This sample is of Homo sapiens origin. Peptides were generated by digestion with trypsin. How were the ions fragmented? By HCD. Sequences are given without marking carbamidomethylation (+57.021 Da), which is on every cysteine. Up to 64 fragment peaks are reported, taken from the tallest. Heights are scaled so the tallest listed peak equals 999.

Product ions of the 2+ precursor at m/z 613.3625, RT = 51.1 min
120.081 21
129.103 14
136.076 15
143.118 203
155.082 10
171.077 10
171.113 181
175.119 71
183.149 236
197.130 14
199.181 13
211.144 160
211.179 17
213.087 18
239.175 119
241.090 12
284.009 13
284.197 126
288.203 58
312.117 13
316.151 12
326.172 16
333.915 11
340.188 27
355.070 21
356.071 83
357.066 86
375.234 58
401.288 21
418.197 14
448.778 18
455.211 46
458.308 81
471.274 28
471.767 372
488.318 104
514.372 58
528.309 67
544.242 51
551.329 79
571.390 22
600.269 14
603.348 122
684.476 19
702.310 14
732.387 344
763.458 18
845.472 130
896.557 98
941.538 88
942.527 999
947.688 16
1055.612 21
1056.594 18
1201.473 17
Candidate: GIIPLEN(+0.98)LSIR
Est. probability: 0.99
Could also be: -
Calculated mass: 1224.7078 Da
Error: +2.2 ppm
Matched intensity: 74%
Cleavages seen: 9 of 10
Residues the ladder does not order: G1-I2
Matched peaks:
a2: 143.12
b2: 171.11
y1: 175.12
internal IP-28: 183.15
internal IP: 211.14
b3: 284.20
y2: 288.20
internal N(+0.98)LS: 316.15
internal PLE: 340.19
y3: 375.23
internal PLEN(+0.98): 455.21
y8^2: 471.77
y4: 488.32
y9^2: 528.31
y5: 603.35
y6: 732.39
y7: 845.47
y8: 942.53
y9: 1055.61